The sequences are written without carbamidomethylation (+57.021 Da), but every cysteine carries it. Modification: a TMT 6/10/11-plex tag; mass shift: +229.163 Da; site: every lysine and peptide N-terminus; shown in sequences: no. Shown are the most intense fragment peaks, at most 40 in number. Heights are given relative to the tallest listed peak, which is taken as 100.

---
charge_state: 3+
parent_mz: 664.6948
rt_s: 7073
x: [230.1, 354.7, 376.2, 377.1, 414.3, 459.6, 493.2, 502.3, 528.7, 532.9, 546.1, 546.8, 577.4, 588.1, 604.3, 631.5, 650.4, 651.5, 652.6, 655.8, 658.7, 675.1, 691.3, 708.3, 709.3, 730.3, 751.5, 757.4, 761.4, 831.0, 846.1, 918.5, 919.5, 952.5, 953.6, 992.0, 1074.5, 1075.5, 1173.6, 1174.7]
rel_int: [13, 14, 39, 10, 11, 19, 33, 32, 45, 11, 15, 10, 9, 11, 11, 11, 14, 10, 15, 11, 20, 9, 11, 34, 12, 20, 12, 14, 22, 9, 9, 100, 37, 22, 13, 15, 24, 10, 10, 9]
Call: LQCVGDTAPLPWHIR
Probability: 90%
Runners-up: none close
PTMs: only the fixed ones
Elemental formula: C87[13C]4H143N24[15N]O23S
Calculated monoisotopic mass: 1991.0614 Da
Mass error: +0.6 ppm
Bond coverage: 6 of 14
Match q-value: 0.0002
Neutral mass: 1991.063 Da
Residues the ladder does not order: L1-Q2, C3-V4, G5-D6, P9-L10, P11-R15
Ions assigned: 708.3 -> y5, 354.7 -> y5(2+), 918.5 -> y7, 459.6 -> y7(2+), 546.1 -> y9(2+), 761.4 -> y13(2+), 730.3 -> b4, 502.3 -> b7(2+), 1074.5 -> b8, 493.2 -> b7-18(2+), 528.7 -> b8-18(2+), 577.4 -> b9-18(2+), 691.3 -> b11(2+) or y5-17, 658.7 -> precursor-18(3+), 709.3 -> y5 13C, 919.5 -> y7 13C, 1075.5 -> b8 13C

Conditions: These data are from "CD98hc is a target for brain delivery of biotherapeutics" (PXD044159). Species: Homo sapiens. The enzyme used for digestion was trypsin. Spectra from Orbitrap Fusion, fragmentation method CID. Fragment masses are of low resolution, good to about 0.5 m/z.